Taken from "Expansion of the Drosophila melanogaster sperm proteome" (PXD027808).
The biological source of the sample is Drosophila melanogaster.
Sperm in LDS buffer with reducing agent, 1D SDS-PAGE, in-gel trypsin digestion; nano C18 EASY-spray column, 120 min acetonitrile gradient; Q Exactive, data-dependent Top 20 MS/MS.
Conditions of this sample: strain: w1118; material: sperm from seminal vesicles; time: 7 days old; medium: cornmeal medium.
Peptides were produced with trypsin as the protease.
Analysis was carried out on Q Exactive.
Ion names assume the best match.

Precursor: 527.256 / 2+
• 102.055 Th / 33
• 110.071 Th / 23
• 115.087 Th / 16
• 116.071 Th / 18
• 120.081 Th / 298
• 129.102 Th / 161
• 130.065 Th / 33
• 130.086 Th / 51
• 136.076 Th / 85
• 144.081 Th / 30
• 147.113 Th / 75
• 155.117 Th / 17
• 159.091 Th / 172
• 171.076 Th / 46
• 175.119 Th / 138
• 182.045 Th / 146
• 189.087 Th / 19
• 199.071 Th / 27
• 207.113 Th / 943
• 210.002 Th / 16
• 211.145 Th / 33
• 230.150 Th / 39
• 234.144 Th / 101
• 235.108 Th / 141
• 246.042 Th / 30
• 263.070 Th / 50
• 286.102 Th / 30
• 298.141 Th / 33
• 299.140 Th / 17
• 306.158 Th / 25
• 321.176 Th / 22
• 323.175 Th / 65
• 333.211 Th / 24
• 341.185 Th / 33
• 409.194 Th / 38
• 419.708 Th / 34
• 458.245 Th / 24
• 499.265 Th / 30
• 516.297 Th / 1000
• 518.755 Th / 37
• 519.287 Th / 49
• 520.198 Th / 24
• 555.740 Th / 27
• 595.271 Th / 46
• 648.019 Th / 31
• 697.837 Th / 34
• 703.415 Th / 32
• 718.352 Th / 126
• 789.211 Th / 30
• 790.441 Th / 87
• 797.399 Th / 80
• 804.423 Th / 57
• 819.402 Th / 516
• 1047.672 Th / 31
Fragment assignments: 175.119 -> y1; 306.158 -> y2; 516.297 -> y4; 718.352 -> y6; 819.402 -> y7; 235.108 -> b2; 499.265 -> y4-NH3; 520.198 -> b5-H2O; 207.113 -> a2; 171.076 -> internal TS-H2O; 189.087 -> internal TS; 211.145 -> internal PL; 120.081 -> imm F
Best candidate: SFTSDPLMR (95%)
Modifications: none; Monoisotopic mass: 1052.4961 Da; Intensity explained: 63%; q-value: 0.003; Species: Drosophila melanogaster; Observed mass: 1052.497 Da